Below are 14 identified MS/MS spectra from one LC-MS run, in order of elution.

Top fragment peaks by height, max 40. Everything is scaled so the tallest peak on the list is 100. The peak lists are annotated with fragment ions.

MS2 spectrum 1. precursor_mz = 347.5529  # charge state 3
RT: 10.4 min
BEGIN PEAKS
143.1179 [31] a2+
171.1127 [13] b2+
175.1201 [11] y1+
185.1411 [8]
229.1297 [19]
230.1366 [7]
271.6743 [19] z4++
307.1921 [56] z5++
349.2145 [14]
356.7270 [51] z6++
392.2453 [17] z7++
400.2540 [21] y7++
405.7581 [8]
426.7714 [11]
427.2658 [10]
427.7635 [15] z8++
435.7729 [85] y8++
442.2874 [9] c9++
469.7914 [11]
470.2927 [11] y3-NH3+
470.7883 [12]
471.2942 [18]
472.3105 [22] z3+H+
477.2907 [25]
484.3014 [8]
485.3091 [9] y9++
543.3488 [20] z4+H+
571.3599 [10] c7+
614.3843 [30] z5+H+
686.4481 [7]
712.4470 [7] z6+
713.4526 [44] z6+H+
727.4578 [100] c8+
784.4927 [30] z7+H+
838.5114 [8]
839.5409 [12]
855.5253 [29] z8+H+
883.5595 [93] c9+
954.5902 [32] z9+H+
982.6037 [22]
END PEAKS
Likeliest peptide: AVAAVAARRR (very high, 99%)
Species: Homo sapiens
Residues the ladder does not order: none

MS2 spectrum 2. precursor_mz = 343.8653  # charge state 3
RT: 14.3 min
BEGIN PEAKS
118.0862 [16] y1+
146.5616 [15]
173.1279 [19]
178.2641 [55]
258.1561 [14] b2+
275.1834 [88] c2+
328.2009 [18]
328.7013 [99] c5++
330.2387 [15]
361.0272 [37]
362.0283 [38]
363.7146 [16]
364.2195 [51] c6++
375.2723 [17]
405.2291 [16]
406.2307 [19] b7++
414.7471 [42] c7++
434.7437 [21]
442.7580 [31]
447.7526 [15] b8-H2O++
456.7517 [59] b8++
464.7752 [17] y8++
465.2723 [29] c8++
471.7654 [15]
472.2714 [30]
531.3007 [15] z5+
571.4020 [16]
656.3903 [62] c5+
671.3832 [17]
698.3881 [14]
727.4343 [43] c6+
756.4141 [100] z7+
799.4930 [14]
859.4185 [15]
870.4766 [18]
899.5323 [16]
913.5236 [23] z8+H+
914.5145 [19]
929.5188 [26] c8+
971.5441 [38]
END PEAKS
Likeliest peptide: TRQPRATTV (very high, 99%)
Species: Homo sapiens
Residues the ladder does not order: Q3-P4

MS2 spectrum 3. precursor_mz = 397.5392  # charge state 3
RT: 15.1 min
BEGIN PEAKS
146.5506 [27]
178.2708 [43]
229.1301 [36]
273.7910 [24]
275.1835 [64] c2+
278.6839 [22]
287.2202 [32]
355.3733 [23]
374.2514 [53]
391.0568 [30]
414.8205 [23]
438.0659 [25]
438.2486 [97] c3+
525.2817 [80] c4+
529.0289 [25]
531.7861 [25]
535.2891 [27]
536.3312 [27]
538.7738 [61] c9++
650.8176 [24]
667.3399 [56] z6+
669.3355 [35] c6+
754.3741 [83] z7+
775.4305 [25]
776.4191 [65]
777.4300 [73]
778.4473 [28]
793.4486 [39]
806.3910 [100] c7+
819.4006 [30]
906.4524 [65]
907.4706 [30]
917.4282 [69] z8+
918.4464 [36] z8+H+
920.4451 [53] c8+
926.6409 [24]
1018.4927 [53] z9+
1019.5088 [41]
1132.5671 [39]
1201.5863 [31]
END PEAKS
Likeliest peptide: RTYSSGHNRL (very high, 99%)
Species: Homo sapiens
Residues the ladder does not order: S5-G6

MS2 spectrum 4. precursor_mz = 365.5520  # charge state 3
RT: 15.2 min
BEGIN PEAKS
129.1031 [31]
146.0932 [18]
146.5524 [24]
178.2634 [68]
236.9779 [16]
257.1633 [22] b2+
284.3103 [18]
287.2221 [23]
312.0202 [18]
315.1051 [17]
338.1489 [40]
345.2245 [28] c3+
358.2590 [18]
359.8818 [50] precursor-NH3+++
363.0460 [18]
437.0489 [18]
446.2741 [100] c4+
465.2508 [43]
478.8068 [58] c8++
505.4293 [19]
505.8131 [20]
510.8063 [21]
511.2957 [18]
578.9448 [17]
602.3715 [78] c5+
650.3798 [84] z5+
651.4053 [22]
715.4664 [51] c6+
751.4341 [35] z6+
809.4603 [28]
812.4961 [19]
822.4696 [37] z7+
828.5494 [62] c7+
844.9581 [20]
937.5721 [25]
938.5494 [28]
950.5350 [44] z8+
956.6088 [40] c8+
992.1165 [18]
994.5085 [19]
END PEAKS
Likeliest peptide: KQATRILQH (very high, 99%)
Species: Homo sapiens
Residues the ladder does not order: none

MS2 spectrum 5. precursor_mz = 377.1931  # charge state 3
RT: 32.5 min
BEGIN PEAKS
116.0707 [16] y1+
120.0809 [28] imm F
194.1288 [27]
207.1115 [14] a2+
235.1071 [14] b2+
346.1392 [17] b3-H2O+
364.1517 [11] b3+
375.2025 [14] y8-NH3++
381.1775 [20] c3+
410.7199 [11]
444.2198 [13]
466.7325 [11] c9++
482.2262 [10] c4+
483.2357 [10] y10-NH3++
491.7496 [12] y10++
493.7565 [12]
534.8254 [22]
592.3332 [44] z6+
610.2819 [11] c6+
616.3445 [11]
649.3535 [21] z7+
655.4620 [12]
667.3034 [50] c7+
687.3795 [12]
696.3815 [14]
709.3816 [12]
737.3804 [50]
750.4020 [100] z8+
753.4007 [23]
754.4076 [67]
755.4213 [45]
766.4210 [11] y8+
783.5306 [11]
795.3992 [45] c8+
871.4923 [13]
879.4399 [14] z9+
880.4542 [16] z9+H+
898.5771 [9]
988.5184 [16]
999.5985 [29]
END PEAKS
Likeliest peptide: FSETGAGKHVP (very high, 99%)
Residues the ladder does not order: none

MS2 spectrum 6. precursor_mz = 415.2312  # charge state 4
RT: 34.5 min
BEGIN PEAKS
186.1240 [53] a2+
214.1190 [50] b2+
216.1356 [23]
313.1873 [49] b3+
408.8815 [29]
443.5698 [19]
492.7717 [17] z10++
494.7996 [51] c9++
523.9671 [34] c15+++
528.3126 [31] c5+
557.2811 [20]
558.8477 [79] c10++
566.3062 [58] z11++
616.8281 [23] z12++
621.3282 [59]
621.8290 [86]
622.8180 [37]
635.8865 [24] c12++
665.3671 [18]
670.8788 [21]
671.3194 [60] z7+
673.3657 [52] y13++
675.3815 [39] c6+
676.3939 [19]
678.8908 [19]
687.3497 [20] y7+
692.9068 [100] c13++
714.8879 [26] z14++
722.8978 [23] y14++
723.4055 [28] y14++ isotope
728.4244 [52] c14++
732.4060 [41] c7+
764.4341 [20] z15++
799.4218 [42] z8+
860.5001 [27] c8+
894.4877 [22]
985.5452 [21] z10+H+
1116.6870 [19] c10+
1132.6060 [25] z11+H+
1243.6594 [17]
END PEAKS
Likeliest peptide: NVVPTFGKKKGPNANS (very high, 99%)
Species: Homo sapiens
Residues the ladder does not order: G11-P12

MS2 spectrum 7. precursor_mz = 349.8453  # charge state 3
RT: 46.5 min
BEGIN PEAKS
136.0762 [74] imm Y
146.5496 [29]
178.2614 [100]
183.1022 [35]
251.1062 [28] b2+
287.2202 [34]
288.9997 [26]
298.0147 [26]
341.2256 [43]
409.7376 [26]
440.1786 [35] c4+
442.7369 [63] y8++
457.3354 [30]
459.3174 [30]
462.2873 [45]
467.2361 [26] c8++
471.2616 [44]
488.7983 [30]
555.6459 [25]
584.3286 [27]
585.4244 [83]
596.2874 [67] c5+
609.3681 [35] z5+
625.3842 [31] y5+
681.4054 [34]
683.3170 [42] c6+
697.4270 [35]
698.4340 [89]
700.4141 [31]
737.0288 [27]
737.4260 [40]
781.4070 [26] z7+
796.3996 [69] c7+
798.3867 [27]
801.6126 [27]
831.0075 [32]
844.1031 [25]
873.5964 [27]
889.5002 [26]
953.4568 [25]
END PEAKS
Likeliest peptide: YSDGRSLHL (very high, 99%)
Species: Homo sapiens
Residues the ladder does not order: D3-G4

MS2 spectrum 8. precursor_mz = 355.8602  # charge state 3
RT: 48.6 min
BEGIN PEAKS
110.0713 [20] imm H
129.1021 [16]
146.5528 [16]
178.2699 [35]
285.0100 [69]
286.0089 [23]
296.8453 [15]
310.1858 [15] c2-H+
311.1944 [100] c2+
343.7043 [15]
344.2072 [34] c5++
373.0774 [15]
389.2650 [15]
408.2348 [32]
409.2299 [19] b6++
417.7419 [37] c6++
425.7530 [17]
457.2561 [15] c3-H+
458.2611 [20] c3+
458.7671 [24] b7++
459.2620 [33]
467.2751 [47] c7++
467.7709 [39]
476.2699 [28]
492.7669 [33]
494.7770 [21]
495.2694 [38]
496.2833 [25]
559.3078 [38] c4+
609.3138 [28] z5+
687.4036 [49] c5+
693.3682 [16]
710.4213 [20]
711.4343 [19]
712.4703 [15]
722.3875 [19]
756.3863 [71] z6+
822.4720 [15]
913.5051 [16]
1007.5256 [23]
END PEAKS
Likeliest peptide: HRFTKFVM (very high, 99%)
Species: Homo sapiens
Residues the ladder does not order: H1-R2

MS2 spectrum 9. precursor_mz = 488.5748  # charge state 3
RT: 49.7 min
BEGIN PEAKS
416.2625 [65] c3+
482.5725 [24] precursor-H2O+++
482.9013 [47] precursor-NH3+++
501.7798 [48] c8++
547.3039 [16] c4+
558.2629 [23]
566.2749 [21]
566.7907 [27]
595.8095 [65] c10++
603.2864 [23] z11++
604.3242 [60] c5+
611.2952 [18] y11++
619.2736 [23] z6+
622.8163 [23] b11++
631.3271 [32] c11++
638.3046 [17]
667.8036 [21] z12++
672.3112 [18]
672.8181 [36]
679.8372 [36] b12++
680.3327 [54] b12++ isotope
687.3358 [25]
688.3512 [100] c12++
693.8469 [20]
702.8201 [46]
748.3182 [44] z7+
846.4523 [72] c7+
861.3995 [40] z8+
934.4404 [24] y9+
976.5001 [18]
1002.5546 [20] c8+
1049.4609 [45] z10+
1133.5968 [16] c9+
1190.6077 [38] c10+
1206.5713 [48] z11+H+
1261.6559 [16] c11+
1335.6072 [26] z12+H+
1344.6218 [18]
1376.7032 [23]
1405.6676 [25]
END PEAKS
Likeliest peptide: LERMGLERMGANS (very high, 99%)
Species: Homo sapiens
Residues the ladder does not order: none

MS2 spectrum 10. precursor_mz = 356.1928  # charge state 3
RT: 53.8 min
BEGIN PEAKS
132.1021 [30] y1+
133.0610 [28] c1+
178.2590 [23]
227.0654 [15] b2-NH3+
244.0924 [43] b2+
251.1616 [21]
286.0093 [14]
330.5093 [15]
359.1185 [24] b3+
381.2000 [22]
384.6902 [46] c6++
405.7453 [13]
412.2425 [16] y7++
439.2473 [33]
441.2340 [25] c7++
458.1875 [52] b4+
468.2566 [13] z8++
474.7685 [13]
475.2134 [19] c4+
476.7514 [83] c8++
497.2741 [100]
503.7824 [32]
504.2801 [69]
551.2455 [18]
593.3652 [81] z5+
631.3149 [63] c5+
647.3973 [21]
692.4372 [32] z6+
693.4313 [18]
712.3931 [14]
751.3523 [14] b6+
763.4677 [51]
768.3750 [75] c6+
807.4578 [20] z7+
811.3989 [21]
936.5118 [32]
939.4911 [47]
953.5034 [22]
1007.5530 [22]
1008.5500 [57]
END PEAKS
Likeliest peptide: DQDVRHLAL (very high, 99%)
Species: Homo sapiens
Residues the ladder does not order: none

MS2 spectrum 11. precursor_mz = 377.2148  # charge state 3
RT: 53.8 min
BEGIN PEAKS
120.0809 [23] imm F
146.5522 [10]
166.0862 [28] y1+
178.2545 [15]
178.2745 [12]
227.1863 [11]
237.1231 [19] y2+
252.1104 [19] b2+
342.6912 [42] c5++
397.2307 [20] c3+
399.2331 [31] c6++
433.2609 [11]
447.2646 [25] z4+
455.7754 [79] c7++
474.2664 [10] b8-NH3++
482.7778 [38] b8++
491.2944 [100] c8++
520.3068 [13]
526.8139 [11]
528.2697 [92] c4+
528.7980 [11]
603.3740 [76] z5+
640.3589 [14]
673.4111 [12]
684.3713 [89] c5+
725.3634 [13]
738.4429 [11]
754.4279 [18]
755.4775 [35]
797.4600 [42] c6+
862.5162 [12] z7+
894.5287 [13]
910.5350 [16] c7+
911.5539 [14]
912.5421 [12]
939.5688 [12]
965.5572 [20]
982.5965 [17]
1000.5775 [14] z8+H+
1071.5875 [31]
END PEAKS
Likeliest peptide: NHKMRIIAF (very high, 99%)
Species: Homo sapiens
Residues the ladder does not order: N1-H2

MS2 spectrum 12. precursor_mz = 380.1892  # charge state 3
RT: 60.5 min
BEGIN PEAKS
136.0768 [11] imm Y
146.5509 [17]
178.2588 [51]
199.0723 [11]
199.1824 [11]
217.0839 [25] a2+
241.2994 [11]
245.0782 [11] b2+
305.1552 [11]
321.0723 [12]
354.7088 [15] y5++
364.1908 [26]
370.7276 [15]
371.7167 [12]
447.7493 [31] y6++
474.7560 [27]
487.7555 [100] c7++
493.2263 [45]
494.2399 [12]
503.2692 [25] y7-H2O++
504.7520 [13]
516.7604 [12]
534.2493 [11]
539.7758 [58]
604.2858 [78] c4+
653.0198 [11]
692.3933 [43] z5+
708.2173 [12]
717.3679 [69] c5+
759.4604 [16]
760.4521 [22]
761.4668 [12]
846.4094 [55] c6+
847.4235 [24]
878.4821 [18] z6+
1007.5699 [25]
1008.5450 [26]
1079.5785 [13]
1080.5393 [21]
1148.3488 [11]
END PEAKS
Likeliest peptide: DEWRLEKY (very high, 99%)
Species: Homo sapiens
Residues the ladder does not order: D1-E2

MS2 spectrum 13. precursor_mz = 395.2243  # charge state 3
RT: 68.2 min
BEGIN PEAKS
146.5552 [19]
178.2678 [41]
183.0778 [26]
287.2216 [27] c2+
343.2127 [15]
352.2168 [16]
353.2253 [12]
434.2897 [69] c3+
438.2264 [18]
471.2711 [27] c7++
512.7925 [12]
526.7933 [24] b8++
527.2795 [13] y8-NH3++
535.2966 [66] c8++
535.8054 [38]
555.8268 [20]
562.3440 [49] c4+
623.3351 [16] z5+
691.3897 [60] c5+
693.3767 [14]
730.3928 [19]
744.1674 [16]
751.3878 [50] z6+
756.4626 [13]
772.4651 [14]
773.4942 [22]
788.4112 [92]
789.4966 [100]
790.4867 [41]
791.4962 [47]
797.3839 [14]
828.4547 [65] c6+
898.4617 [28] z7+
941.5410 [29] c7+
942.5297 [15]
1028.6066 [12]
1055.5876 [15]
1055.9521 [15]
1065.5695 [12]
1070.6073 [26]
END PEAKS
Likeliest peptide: IRFQEHLQL (very high, 99%)
Species: Homo sapiens
Residues the ladder does not order: I1-R2

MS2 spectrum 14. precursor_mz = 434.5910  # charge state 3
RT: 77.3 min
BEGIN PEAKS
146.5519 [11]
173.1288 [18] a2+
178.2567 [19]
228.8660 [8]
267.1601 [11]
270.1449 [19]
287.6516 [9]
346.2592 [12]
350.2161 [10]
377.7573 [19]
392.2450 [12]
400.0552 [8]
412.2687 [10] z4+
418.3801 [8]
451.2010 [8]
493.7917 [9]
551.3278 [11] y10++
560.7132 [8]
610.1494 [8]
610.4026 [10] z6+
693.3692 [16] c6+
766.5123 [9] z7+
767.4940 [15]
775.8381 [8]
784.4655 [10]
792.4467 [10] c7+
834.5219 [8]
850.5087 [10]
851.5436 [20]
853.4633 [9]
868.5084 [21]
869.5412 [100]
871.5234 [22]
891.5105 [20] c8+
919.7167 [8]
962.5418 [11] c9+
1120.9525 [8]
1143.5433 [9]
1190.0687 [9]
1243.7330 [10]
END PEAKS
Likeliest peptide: SIFDGRVVAKLP (very high, 99%)
Species: Homo sapiens
Residues the ladder does not order: S1-I2, F3-G5, K10-P12

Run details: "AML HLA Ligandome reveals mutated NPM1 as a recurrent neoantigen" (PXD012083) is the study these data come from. Sample species: Homo sapiens. Conditions of this sample: clinical group: acute myeloid leukemia; extract: HLA-bound peptides (immunoprecipitation). Which protease was used? None; the peptides were measured undigested. The fragmentation method was EThcD.